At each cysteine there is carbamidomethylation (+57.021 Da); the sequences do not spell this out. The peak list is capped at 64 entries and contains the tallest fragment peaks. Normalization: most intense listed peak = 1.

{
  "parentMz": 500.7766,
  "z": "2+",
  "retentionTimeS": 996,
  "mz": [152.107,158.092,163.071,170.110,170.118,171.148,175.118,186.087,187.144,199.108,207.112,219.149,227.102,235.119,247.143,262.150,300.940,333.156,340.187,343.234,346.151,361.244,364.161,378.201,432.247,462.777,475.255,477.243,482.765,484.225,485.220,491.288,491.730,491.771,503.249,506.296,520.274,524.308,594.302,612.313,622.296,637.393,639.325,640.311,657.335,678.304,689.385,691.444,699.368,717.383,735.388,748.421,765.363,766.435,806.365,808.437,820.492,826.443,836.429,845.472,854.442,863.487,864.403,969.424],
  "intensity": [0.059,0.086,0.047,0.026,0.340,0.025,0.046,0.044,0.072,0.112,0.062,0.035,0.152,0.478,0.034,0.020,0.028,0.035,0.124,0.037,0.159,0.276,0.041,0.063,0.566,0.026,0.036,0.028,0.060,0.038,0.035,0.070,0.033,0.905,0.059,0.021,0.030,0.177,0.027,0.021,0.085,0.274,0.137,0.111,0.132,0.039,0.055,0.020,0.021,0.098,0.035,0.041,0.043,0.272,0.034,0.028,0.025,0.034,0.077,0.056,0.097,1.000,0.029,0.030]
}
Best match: HPELYK[hydroxyisobutyryl]K
P(correct): 0.90
Could also be: none in contention
Mods: hydroxyisobutyrylation on K6
Molecular formula: C47H73N11O13
Monoisotopic mass: 999.5389 Da
Mass error: -0.3 ppm
Intensity explained: 74%
Backbone bonds with an ion: 6 of 6
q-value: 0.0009
Residues the ladder does not order: none
Matched peaks: 361.24 y2, 524.31 y3, 637.39 y4, 766.44 y5, 863.49 y6, 432.25 y6^2, 235.12 b2, 364.16 b3, 477.24 b4, 640.31 b5, 854.44 b6, 343.23 y2-H2O, 506.30 y3-H2O, 748.42 y5-H2O, 845.47 y6-H2O, 346.15 b3-H2O, 622.30 b5-H2O, 836.43 b6-H2O, 612.31 a5, 826.44 a6, 491.77 prec-H2O^2, 199.11 int. PE-CO, 227.10 int. PE, 340.19 int. PEL, 378.20 int. YK[hydroxyisobutyryl], 491.29 int. LYK[hydroxyisobutyryl], 503.25 int. PELY, 717.38 int. PELYK[hydroxyisobutyryl]

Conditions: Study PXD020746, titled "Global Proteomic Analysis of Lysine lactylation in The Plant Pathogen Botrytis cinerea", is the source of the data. Sample conditions: organism: Botrytis cinerea; strain: B05.10; material: mycelium; genotype: wild type; medium: YEPD; extract: anti-lactyllysine enriched tryptic peptides. The proteins were cleaved with trypsin. Fragment spectra were generated by HCD and measured on Q Exactive HF.